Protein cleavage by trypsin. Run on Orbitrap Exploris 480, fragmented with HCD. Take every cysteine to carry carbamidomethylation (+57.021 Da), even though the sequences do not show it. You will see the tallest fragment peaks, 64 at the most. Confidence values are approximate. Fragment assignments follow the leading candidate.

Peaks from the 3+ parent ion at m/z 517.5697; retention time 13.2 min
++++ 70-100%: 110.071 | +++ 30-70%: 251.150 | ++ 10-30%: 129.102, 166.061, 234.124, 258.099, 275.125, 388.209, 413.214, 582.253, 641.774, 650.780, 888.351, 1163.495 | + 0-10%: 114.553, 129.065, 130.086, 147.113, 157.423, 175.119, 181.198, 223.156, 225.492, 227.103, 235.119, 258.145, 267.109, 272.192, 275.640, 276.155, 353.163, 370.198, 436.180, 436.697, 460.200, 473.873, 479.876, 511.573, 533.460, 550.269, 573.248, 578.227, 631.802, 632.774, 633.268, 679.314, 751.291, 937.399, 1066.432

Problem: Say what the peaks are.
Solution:
110.071 imm(H)
129.102 y1-18
130.086 y1-17
147.113 y1
223.156 a2
227.103 int PE
235.119 int HP
251.150 b2
258.145 y2-18
267.109 int EH
275.125 int HH
275.640 y4^2
276.155 y2
370.198 b3-18
388.209 b3
413.214 y3
436.697 b7^2
460.200 y7-18^2
479.876 y11^3
550.269 y4
573.248 y9-18^2
582.253 y9^2
641.774 y10-18^2
650.780 y10^2
679.314 y5
751.291 int PEEEEH
937.399 y7
1163.495 y9

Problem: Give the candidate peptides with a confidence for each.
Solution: IHHPEEEEHHEK (0.99)